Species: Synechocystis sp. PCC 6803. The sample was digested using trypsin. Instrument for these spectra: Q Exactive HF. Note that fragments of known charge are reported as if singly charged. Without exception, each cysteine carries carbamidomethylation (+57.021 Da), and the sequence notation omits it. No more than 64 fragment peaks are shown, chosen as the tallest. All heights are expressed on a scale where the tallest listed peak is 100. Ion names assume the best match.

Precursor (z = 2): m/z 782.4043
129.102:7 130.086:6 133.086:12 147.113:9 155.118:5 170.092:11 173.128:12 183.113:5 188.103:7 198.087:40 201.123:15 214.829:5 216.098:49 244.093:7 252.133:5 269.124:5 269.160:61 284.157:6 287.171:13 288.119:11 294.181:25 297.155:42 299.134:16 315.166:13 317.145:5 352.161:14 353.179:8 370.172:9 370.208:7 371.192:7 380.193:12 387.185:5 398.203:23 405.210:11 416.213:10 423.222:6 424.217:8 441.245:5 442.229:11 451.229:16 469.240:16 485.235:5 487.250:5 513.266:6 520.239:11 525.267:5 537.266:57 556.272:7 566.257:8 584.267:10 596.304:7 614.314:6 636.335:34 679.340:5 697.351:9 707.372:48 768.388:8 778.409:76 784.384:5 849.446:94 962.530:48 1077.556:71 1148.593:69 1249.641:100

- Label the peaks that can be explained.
  129.102 (y(1)-18) | 130.086 (y(1)-17) | 147.113 (y(1)) | 173.128 (internal-TV-28) | 183.113 (internal-TV-18) | 188.103 (a(3)) | 198.087 (b(3)-18) | 201.123 (internal-TV) | 216.098 (b(3)) | 244.093 (internal-NE) | 287.171 (a(4)) | 288.119 (internal-TAD) | 294.181 (y(2)) | 297.155 (b(4)-18) | 315.166 (b(4)) | 371.192 (internal-ADLA) | 387.185 (internal-VTAD) | 398.203 (b(5)-18) | 405.210 (y(3)-18) | 416.213 (b(5)) | 423.222 (y(3)) | 469.240 (b(6)-18) | 487.250 (b(6)) | 520.239 (y(4)-17) | 537.266 (y(4)) | 584.267 (b(7)-18) | 636.335 (y(5)) | 697.351 (b(8)-18) | 707.372 (y(6)) | 768.388 (b(9)-18) | 778.409 (y(7)) | 849.446 (y(8)) | 962.530 (y(9)) | 1077.556 (y(10)) | 1148.593 (y(11)) | 1249.641 (y(12))

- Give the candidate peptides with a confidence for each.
  1) GGTVTADLAAAVNEFK 99%

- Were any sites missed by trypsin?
  None.

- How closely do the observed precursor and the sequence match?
  Theory gives m/z 782.4043; the error is then 0.0 ppm.